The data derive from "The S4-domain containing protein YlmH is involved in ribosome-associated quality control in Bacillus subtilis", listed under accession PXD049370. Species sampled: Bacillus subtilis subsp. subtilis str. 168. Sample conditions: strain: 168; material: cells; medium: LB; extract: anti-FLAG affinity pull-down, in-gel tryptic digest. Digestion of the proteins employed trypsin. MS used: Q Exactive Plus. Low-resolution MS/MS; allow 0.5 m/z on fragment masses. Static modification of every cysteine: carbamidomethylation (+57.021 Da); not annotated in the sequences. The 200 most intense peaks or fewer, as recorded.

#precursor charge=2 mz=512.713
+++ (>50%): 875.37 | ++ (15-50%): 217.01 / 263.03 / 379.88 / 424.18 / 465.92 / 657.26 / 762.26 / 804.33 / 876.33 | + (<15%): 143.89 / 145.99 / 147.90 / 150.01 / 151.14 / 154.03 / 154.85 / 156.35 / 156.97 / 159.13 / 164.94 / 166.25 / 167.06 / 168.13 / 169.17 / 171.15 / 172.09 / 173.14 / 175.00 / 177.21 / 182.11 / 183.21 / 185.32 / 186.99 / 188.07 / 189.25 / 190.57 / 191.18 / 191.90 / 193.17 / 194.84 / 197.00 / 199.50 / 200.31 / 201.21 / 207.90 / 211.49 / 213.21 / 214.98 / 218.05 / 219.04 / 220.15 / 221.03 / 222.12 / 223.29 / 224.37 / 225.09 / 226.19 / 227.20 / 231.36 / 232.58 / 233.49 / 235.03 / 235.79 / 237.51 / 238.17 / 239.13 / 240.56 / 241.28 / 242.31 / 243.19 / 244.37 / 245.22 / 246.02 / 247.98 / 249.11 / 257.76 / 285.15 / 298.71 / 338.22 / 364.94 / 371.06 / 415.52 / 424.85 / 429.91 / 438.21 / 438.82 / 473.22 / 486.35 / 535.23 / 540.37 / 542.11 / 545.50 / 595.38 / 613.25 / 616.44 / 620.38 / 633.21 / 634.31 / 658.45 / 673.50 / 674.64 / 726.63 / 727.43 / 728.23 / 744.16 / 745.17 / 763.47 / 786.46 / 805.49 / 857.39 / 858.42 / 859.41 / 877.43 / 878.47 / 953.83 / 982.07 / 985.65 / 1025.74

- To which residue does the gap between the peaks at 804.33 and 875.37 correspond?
  The gap equals 71.04 and corresponds to alanine (A), which has a residue mass of 71.04.

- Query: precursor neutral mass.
  Neutral mass = 2 × (m/z − 1.00728) = 1023.411 Da.

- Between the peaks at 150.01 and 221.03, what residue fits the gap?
  Gap: 71.02 | Match: alanine (A) | Residue mass: 71.04

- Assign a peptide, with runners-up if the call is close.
  FDEQHFAM
Estimated confidence: very high
Alternatives: none

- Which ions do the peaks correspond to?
  y1 = 150.01; y2 = 221.03; a2 = 235.03; b2 = 263.03; b7^2 = 438.21; y5 = 633.21; y5 M+1 = 634.31; b5 = 657.26; b5 M+1 = 658.45; y6 = 762.26; b6 = 804.33; b6 M+1 = 805.49; b7-H2O = 857.39; y7-H2O = 859.41; b7 = 875.37; b7 M+1 = 876.33